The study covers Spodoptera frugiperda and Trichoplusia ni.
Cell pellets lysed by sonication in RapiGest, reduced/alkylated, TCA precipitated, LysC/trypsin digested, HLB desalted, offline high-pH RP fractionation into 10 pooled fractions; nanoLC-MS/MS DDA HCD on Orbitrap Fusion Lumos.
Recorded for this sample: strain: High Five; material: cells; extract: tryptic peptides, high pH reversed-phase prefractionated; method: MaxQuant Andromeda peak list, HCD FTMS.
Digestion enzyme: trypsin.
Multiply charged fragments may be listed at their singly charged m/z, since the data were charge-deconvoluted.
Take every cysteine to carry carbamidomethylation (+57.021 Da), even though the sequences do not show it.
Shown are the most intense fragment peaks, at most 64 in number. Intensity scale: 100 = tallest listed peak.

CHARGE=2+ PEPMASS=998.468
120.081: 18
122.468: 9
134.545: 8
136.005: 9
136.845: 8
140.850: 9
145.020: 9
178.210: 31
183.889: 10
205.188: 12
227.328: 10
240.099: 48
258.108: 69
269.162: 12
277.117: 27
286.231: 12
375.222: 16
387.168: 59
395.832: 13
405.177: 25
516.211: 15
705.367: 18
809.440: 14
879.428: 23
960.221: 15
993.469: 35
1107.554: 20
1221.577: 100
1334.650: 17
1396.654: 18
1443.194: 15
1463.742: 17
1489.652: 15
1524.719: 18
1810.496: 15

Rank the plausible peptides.
  EQFEQLDLNSSGCIDLK [0.99]

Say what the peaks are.
imm. F at 120.081 | b2-H2O at 240.099 | b2 at 258.108 | int(FE) at 277.117 | y3 at 375.222 | b3-H2O at 387.168 | b3 at 405.177 | b4-H2O at 516.211 | y6 at 705.367 | y8 at 879.428 | y9 at 993.469 | y11 at 1221.577 | y12 at 1334.650

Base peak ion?
At m/z 1221.577: y11, corresponding to the last 11 residues (DLNSSGCIDLK), charge 1+.

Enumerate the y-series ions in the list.
y3, y6, y8, y9, y11 and y12.

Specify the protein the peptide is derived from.
Plastin-3 (LOC113498282, A0A7E5W093, Trichoplusia ni), residues 17 to 33.

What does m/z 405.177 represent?
Assignment for m/z 405.177: b3, i.e. the first 3 residues (EQF), charge 1+.